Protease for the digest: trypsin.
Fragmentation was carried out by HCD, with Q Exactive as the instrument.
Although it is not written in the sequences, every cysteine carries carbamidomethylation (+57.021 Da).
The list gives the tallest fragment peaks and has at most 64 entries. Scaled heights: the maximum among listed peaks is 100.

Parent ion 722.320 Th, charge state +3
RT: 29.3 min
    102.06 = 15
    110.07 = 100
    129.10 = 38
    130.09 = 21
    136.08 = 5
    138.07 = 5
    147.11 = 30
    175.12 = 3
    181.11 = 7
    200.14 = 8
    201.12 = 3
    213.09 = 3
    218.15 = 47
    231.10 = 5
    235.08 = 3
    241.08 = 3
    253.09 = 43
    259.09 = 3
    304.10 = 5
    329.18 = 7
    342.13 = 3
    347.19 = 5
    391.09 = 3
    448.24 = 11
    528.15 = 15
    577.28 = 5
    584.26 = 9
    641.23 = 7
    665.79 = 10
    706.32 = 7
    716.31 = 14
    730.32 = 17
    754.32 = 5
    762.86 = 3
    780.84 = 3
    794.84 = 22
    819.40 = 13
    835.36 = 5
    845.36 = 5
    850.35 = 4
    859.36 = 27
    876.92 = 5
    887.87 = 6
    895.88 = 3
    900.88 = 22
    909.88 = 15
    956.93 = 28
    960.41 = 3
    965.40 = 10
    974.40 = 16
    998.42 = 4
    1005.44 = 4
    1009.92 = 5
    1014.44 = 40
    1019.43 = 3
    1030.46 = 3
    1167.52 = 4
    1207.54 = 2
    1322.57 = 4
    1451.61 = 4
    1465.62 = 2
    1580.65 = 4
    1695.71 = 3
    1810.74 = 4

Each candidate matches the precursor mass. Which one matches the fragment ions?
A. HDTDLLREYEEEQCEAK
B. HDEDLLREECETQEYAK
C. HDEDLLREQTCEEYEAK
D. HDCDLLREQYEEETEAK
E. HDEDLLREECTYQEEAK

HDCDLLREQYEEETEAK (D).

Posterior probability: 99%
Labelled peaks: 147.11 (y1), 218.15 (y2), 347.19 (y3), 448.24 (y4), 577.28 (y5), 706.32 (y6), 835.36 (y7), 998.42 (y8), 762.86 (y12 2+), 819.40 (y13 2+), 876.92 (y14 2+), 956.93 (y15 2+), 1014.44 (y16 2+), 253.09 (b2), 528.15 (b4), 641.23 (b5), 754.32 (b6), 1167.52 (b9), 584.26 (b9 2+), 665.79 (b10 2+), 730.32 (b11 2+), 794.84 (b12 2+), 859.36 (b13 2+), 909.88 (b14 2+), 974.40 (b15 2+), 1009.92 (b16 2+), 129.10 (y1-H2O), 130.09 (y1-NH3), 200.14 (y2-H2O), 201.12 (y2-NH3), 329.18 (y3-H2O), 1005.44 (y16-H2O 2+), 235.08 (b2-H2O), 850.35 (b13-H2O 2+), 900.88 (b14-H2O 2+), 965.40 (b15-H2O 2+), 716.31 (prec-H2O 3+), 213.09 (internal-ET-H2O), 231.10 (internal-ET), 241.08 (internal-EE-H2O), 259.09 (internal-EE), 391.09 (internal-DCD), 102.06 (imm(E)), 110.07 (imm(H)), 136.08 (imm(Y))